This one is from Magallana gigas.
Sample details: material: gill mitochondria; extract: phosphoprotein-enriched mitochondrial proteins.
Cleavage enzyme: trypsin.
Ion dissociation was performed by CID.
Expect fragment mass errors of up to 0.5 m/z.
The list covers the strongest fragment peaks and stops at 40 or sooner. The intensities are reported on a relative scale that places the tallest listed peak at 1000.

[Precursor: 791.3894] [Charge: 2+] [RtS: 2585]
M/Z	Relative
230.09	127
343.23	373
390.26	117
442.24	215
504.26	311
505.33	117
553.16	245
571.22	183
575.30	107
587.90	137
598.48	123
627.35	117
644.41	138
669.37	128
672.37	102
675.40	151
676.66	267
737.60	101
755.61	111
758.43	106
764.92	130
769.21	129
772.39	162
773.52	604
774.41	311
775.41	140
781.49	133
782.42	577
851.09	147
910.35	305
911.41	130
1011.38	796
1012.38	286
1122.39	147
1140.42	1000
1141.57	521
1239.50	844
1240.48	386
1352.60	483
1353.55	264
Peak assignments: [(390.26, "y4"), (910.35, "y8"), (1011.38, "y9 +T"), (1140.42, "y10 +E"), (1239.50, "y11 +V"), (1352.60, "y12 +I"), (676.66, "y12²⁺"), (230.09, "b2 +TQ"), (343.23, "b3 +I"), (442.24, "b4 +V"), (571.22, "b5 +E"), (672.37, "b6 +T"), (1122.39, "y10-H2O"), (769.21, "b7-NH3"), (553.16, "y5 or b5-H2O"), (782.42, "parent-H2O²⁺"), (911.41, "y8 13C"), (1141.57, "y10 13C"), (1240.48, "y11 13C"), (1353.55, "y12 13C")]
Match: TQIVETNNEYATAK, confident
Elemental formula: C67H108N18O26; Calculated mass: 1580.7682 Da; Precursor mass error: -2.5 ppm; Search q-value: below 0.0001; Residues the ladder does not order: T1-Q2, N7-Y10, A11-K14